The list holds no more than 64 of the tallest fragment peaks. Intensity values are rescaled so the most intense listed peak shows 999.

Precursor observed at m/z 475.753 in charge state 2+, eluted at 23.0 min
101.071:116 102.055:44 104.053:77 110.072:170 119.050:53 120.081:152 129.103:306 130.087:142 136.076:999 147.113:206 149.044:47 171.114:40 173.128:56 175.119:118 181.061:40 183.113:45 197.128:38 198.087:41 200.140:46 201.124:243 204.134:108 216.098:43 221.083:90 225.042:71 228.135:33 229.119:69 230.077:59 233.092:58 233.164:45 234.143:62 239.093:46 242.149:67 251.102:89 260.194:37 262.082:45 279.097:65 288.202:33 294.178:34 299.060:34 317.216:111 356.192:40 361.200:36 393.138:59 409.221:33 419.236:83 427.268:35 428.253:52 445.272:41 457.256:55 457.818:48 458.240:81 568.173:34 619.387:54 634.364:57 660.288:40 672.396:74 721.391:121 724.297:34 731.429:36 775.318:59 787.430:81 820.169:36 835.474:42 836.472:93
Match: YDNIQIGK
Probability: 99%
Lower-ranked matches: none
Modified residues: none; Elemental formula: C42H67N11O14; Monoisotopic mass: 949.4869 Da; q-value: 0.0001; Protein match: ABC1 family protein YPL109C, mitochondrial (YPL109C, Q02981); Species: Saccharomyces cerevisiae
Ion assignments:
ion	m/z
y1	147.113
y2	204.134
y3	317.216
y4	445.272
y6	672.396
y7	787.430
b2	279.097
b3	393.138
y1-H2O	129.103
y1-NH3	130.087
y4-H2O	427.268
y4-NH3	428.253
a2	251.102
int(NIQ)	356.192
Imm-Q	101.071
Imm-Y	136.076

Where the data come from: The sample material stems from Saccharomyces cerevisiae. Protein digestion was performed with trypsin. Tandem mass spectra were obtained by HCD.